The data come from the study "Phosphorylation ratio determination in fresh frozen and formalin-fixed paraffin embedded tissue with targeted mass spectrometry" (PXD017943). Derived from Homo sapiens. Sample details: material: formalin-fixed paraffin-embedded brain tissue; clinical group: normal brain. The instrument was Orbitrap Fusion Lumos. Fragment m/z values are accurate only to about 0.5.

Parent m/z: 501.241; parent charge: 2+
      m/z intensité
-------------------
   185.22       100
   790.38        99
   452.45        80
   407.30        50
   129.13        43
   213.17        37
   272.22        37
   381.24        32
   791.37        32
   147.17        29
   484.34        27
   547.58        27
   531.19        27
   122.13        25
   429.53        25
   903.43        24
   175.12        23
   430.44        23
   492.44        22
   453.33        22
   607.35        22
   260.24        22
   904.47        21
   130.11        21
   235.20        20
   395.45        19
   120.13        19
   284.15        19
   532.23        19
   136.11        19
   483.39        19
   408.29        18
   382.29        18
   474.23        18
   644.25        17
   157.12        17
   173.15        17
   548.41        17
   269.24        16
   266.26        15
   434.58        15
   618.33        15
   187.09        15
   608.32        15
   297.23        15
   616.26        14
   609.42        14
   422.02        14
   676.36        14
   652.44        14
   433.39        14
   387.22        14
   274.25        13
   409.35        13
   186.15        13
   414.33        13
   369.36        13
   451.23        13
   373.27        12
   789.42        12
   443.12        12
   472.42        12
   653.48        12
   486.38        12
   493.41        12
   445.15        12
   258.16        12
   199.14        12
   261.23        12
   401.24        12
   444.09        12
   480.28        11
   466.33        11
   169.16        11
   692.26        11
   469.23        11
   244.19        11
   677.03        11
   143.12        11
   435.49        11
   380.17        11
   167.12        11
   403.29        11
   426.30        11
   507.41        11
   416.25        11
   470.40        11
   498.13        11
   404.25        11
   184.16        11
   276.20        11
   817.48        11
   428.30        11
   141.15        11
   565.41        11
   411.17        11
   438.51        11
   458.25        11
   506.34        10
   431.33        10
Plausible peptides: no peptide assigned
Precursor neutral mass: 1000.467 Da